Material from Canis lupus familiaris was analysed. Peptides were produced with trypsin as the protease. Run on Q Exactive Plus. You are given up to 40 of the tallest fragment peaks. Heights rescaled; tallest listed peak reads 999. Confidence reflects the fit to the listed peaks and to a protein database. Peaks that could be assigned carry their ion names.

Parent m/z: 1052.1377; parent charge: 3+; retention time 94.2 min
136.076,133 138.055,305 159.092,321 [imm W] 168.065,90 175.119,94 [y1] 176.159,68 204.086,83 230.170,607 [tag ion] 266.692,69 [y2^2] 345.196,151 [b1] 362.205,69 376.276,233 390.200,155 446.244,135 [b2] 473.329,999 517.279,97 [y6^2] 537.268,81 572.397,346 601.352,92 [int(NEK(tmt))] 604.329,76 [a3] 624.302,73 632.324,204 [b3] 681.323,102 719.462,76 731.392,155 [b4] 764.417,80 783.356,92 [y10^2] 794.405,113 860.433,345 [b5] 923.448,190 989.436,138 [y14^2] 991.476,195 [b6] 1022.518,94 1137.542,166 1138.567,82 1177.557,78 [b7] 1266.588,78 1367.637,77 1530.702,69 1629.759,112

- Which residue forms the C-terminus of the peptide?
  Arginine (R)

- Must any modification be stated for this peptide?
  Reportable modification: yes; a TMT 6/10/11-plex tag on the N-terminus, carbamidomethylation on C13 and a TMT 6/10/11-plex tag on K20.

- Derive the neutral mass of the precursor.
  The calculation (m/z − 1.00728) × 3 returns 3153.391 Da.

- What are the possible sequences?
  (tmt)-DTWVEMWPEADEC(cam)QDEENEK(tmt)R (0.90)

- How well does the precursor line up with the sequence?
  Expected m/z 1052.1427; deviation -4.7 ppm.